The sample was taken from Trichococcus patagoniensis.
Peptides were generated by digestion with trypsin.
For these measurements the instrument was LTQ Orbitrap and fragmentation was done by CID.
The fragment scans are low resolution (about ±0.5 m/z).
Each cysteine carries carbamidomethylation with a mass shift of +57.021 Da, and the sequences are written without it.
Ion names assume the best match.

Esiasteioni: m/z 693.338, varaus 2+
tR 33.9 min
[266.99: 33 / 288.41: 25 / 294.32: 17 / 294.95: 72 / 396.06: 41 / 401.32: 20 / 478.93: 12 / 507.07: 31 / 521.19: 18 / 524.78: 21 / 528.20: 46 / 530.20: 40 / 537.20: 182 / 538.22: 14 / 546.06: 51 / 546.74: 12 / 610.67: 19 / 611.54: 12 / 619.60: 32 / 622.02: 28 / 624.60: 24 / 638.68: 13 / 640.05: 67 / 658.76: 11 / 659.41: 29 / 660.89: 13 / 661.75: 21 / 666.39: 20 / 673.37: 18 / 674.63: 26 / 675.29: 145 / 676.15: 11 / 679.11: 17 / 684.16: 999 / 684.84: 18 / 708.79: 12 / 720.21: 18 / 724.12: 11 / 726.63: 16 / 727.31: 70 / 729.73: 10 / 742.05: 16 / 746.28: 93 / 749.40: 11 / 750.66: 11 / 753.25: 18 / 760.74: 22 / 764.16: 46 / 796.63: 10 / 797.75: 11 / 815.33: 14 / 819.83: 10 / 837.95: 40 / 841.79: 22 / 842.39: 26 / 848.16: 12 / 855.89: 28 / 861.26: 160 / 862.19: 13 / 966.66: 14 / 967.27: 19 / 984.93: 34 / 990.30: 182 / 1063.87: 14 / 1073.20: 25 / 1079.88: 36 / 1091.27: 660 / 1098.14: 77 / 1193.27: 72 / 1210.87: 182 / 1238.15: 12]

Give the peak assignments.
{"a2": 266.99, "b2": 294.95, "b3": 396.06, "b4-18": 507.07, "y4": 530.20, "y9-18^2": 537.20, "y9^2": 546.06, "y10^2": 619.60, "b5-18": 622.02, "b5": 640.05, "p-18^2": 684.16, "y6": 746.28, "y7": 861.26, "y7 M+1": 862.19, "y8": 990.30, "y9": 1091.27}

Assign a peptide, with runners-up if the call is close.
FFTEDSEELIR, probability 0.99